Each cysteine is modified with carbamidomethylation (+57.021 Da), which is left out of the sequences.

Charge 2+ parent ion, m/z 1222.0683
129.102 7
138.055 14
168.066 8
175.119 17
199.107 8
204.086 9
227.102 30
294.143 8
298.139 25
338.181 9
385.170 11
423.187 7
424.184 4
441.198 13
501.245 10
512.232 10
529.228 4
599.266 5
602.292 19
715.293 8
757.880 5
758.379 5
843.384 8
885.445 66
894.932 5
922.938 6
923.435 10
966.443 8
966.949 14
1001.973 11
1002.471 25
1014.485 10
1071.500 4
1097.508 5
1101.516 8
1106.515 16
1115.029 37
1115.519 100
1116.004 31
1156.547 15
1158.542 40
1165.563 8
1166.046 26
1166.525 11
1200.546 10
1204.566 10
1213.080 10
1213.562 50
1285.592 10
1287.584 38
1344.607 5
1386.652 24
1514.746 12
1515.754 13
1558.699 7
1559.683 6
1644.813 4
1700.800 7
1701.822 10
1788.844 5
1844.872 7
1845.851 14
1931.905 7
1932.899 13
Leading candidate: (+42.01)-ATPEASGSGEKVEGSEPSVTYYR
Probability: 99%
Mods: acetylation on the N-terminus | Calculated mass: 2442.1187 Da | Precursor mass error: +1.4 ppm | Share of listed intensity explained: 67% | Backbone bonds with an ion: 16 of 22 | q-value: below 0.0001 | Taxon: Mus musculus | Stretches of unproven order: A1-T2, P3-E4, G7-S8, G9-E10, P17-V19
Assignments: y(1) (175.119); y(2) (338.181); y(3) (501.245); y(4) (602.292); y(7) (885.445); y(8) (1014.485); y(9) (1101.516); y(10) (1158.542); y(11) (1287.584); y(12) (1386.652); y(13) (1514.746); y(13) 2+ (757.880); y(15) (1700.800); y(17) (1844.872); y(17) 2+ (922.938); y(18) (1931.905); y(18) 2+ (966.443); y(19) 2+ (1001.973); y(21) 2+ (1115.029); b(4) (441.198); b(5) (512.232); b(6) (599.266); b(12) (1156.547); b(13) (1285.592); b(16) (1558.699); y(21)-NH3 2+ (1106.515); b(3)-H2O (294.143); b(4)-H2O (423.187); p-NH3 2+ (1213.562); int. TP (199.107); int. PE (227.102); int. PEA (298.139); int. PEAS (385.170); int. PEASGS (529.228); y(13) 2+ 13C (758.379); y(17) 2+ 13C (923.435); y(18) 2+ 13C (966.949); y(19) 2+ 13C (1002.471); y(13) 13C (1515.754); y(18) 13C (1932.899)

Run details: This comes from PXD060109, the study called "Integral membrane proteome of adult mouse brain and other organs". The biological source of the sample is Mus musculus. Sample details: genotype: wild type; material: lung; extract: integral membrane fraction (carbonate-extracted); time: adult. Digested with trypsin.